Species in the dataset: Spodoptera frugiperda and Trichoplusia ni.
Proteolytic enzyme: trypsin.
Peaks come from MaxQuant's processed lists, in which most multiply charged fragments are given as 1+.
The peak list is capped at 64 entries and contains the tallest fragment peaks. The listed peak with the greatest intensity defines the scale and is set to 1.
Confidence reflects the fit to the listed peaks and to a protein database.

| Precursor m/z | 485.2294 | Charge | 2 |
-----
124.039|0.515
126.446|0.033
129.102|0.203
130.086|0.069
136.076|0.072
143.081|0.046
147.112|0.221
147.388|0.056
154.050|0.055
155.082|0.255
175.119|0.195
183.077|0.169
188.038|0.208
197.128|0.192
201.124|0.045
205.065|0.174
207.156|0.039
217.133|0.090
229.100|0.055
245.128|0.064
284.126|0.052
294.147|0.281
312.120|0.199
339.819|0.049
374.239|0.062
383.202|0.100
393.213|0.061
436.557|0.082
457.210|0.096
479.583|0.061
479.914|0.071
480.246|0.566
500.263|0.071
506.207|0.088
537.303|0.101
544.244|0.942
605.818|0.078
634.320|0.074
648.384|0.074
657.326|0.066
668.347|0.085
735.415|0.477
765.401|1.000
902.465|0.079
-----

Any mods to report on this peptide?
Yes, list oxidation on M2.

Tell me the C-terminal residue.
Lysine, symbol K.

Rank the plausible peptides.
1) GM(+15.99)PMYNLK, probability 99%

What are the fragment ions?
y1-H2O 129.102; y1-NH3 130.086; Imm-Y 136.076; y1 147.112; b2 205.065; y3 374.239; y6^2 383.202; internal PMYN 506.207; y4 537.303; y5 668.347; y6 765.401

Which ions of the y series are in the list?
y1, y3, y4, y5 and y6.

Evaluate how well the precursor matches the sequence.
We calculate m/z 485.2303, so the error is -1.8 ppm.

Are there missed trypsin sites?
None.